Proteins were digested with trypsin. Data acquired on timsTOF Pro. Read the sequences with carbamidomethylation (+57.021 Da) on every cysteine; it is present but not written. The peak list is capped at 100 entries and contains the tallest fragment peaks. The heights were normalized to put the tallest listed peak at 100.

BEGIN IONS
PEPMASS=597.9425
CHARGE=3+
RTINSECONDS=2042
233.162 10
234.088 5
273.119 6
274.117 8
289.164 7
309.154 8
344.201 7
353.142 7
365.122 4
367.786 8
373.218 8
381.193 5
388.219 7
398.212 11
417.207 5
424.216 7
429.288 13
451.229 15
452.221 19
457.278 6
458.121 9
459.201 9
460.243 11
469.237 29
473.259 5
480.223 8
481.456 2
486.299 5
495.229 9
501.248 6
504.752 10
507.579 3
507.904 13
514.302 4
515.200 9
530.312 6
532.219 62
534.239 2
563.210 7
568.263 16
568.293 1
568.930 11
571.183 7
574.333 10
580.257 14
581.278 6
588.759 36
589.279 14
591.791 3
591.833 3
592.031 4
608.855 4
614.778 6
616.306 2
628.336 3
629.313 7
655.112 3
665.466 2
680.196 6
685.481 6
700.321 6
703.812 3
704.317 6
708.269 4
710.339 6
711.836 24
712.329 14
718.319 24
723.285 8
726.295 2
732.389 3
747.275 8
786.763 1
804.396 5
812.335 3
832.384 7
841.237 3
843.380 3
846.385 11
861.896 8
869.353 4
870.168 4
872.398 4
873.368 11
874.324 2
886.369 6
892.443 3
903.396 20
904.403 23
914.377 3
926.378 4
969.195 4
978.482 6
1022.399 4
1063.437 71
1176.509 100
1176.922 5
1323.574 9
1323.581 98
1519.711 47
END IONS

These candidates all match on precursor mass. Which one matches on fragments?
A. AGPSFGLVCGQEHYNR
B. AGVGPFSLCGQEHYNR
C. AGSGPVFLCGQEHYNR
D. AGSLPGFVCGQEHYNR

Choose C, AGSGPVFLCGQEHYNR.

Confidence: 99%
Explained peaks: 1176.509: y9; 1323.581: y10; 1063.437: y8; 532.219: y8++; 1519.711: y12; 588.759: y9++; 469.237: b6; 718.319: y5; 711.836: y11++; 903.396: y7; 452.221: y3; 451.229: b6-H2O; 580.257: y9-NH3++; 589.279: y4; 846.385: y6; 1323.574: b13-NH3; 459.201: internal LCGQ; 289.164: y2; 832.384: y14++; 457.278: internal PVFL; 273.119: b4; 886.369: y7-NH3; 700.321: y5-H2O; 616.306: b7